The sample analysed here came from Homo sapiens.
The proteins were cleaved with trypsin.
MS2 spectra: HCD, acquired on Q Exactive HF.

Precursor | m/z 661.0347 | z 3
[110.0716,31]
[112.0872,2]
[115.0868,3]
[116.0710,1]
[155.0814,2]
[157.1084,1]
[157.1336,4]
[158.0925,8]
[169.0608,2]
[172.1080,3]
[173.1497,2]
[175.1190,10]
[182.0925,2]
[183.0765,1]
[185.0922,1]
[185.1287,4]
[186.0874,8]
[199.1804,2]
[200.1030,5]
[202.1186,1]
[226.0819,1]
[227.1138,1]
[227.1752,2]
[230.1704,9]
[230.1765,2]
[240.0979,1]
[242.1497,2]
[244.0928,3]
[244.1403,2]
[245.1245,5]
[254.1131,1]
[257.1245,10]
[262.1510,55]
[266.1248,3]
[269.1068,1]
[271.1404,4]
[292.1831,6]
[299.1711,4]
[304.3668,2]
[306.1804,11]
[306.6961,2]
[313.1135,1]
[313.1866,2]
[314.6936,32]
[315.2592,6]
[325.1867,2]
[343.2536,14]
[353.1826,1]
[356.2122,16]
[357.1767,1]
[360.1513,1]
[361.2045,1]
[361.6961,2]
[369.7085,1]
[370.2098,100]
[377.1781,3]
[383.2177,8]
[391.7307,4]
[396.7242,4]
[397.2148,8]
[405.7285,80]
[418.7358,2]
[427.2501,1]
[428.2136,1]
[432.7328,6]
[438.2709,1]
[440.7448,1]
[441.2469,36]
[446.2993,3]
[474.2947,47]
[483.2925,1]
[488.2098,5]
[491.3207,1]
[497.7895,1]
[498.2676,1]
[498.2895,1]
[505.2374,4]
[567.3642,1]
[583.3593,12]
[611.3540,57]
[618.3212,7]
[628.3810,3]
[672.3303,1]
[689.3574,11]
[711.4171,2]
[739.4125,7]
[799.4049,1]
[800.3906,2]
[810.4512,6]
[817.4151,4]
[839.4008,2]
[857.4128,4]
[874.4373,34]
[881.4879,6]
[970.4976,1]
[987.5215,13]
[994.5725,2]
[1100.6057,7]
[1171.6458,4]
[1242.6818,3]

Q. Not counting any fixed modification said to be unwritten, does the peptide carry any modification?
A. Yep: a TMT 6/10/11-plex tag on the N-terminus.

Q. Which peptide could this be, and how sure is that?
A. [TMT6plex]-LMHQAALLGQALQDSR
Confidence: secure

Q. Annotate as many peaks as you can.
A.
m/z 175.1190: y1
m/z 262.1510: y2
m/z 377.1781: y3
m/z 505.2374: y4
m/z 618.3212: y5
m/z 689.3574: y6
m/z 817.4151: y7
m/z 874.4373: y8
m/z 987.5215: y9
m/z 1100.6057: y10
m/z 1171.6458: y11
m/z 1242.6818: y12
m/z 343.2536: b1
m/z 474.2947: b2
m/z 611.3540: b3
m/z 306.1804: b3^2+
m/z 739.4125: b4
m/z 370.2098: b4^2+
m/z 810.4512: b5
m/z 405.7285: b5^2+
m/z 881.4879: b6
m/z 441.2469: b6^2+
m/z 994.5725: b7
m/z 497.7895: b7^2+
m/z 157.1084: y1-H2O
m/z 158.0925: y1-NH3
m/z 244.1403: y2-H2O
m/z 245.1245: y2-NH3
m/z 360.1513: y3-NH3
m/z 488.2098: y4-NH3
m/z 672.3303: y6-NH3
m/z 799.4049: y7-H2O
m/z 800.3906: y7-NH3
m/z 857.4128: y8-NH3
m/z 970.4976: y9-NH3
m/z 361.2045: b4-H2O^2+
m/z 361.6961: b4-NH3^2+
m/z 396.7242: b5-H2O^2+
m/z 397.2148: b5-NH3^2+
m/z 432.7328: b6-NH3^2+
m/z 315.2592: a1
m/z 446.2993: a2
m/z 583.3593: a3
m/z 711.4171: a4
m/z 157.1336: internal AL-CO
m/z 172.1080: internal QA-CO
m/z 185.1287: internal AL
m/z 186.0874: internal GQ
m/z 199.1804: internal LL-CO
m/z 200.1030: internal QA
m/z 227.1752: internal LL
m/z 242.1497: internal LQ
m/z 244.0928: internal QD
m/z 257.1245: internal GQA
m/z 266.1248: internal HQ
m/z 269.1068: internal MH
m/z 271.1404: internal QAA
m/z 299.1711: internal LGQ
m/z 313.1866: internal QAL
m/z 357.1767: internal LQD
m/z 428.2136: internal ALQD
m/z 110.0716: immonium H
m/z 112.0872: immonium R-NH3
m/z 230.1704: tag ion
m/z 498.2895: b7^2+ isotope

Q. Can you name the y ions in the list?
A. y1, y2, y3, y4, y5, y6, y7, y8, y9, y10, y11 and y12.